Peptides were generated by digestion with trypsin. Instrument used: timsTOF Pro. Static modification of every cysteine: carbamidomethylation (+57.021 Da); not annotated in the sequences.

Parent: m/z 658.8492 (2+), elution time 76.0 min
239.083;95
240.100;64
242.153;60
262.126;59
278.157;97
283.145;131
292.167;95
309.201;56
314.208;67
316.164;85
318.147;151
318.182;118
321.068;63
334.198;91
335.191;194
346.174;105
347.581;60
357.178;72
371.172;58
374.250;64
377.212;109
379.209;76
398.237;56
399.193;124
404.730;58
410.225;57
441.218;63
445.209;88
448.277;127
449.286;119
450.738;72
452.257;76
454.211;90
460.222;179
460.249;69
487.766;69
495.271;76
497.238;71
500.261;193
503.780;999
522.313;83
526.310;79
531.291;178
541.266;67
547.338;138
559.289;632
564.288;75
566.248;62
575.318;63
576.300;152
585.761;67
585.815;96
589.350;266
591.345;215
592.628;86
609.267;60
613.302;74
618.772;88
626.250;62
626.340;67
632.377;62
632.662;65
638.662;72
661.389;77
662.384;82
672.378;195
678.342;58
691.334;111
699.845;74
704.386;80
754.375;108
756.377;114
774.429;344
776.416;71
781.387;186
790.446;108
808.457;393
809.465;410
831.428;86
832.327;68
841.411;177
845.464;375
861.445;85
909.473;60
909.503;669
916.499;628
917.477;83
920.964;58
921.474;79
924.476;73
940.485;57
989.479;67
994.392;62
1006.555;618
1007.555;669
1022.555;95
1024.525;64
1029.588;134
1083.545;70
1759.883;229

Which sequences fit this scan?
FYPTFNVITSK (99%)

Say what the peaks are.
503.780 -> y9 2+ | 909.503 -> y8 | 1007.555 -> y9 isotope | 559.289 -> internal PTFNV | 1006.555 -> y9 | 809.465 -> y7 isotope | 808.457 -> y7 | 335.191 -> y3 | 460.222 -> internal PTFN | 576.300 -> y10-H2O 2+ | 547.338 -> y5 | 283.145 -> a2 | 448.277 -> y4 | 790.446 -> y7-H2O | 346.174 -> internal PTF | 661.389 -> y6 | 495.271 -> y9-NH3 2+ | 1083.545 -> b9 | 314.208 -> internal VIT | 404.730 -> y7 2+

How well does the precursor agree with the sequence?
Expected m/z 658.8479; deviation +2.0 ppm.

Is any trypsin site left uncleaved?
Zero missed sites.

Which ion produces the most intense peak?
The peak at m/z 503.780 is y9 2+: the last 9 residues (PTFNVITSK), charge 2+.

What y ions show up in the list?
y3, y4, y5, y6, y7, y8 and y9.